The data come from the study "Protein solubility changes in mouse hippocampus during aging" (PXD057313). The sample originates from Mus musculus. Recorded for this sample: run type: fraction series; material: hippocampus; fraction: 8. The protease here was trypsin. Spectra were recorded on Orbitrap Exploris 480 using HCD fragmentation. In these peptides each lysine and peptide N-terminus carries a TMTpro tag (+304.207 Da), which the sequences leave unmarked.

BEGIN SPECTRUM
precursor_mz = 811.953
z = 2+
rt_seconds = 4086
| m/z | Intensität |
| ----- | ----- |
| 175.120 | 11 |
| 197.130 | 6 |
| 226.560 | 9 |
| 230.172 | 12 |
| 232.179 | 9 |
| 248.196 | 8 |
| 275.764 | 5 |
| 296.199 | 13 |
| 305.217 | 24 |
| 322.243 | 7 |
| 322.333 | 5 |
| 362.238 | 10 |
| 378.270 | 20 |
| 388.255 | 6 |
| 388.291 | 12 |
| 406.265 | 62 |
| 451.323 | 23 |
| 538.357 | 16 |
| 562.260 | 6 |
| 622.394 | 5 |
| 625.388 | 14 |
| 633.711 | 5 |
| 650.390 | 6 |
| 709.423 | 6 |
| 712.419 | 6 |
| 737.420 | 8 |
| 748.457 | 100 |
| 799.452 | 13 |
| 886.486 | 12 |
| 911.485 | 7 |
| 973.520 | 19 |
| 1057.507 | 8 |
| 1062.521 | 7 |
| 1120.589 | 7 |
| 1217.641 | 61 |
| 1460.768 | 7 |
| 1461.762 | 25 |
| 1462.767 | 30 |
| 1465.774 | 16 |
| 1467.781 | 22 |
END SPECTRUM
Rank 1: TPFSSSSSSK
Probability correct: 0.99
Modified residues: only the fixed ones; Intensity explained: 47%; Backbone bonds with an ion: 9 of 9; Protein match: Adenomatous polyposis coli protein (Apc, Q61315); Observed mass: 1621.891 Da
Fragment assignments: 451.323 = y1, 538.357 = y2, 625.388 = y3, 712.419 = y4, 799.452 = y5, 886.486 = y6, 973.520 = y7, 1120.589 = y8, 1217.641 = y9, 406.265 = b1, 650.390 = b3, 737.420 = b4, 911.485 = b6, 378.270 = a1, 622.394 = a3, 709.423 = a4, 305.217 = cleaved tag